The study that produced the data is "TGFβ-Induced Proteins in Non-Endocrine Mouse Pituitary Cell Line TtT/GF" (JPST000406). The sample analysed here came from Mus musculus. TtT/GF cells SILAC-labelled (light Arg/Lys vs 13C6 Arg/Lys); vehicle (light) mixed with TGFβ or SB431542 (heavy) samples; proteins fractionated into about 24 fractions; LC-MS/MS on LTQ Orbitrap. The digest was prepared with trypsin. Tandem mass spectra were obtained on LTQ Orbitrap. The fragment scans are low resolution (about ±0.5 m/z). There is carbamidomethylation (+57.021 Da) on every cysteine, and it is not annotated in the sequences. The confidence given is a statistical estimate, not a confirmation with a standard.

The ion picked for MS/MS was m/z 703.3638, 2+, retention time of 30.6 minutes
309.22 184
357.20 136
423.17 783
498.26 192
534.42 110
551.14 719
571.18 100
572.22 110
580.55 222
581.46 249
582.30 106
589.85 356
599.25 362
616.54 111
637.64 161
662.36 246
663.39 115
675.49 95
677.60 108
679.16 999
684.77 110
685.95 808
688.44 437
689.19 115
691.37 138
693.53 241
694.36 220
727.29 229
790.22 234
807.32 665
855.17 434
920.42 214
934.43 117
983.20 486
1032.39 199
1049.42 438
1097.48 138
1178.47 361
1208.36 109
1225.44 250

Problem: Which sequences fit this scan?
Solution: NIEELQQQNQR(+6), confident, 99%

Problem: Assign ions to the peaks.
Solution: [(679.16, "y5"), (423.17, "y3"), (551.14, "y4"), (807.32, "y6"), (1049.42, "y8"), (855.17, "b7"), (599.25, "b5"), (1178.47, "y9"), (589.85, "y9++"), (1225.44, "b10"), (790.22, "y6-NH3"), (727.29, "b6"), (920.42, "y7"), (1032.39, "y8-NH3"), (309.22, "y2"), (1097.48, "b9"), (357.20, "b3"), (1208.36, "b10-NH3"), (571.18, "a5")]

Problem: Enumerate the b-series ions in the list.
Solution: b3, b5, b6, b7, b9 and b10.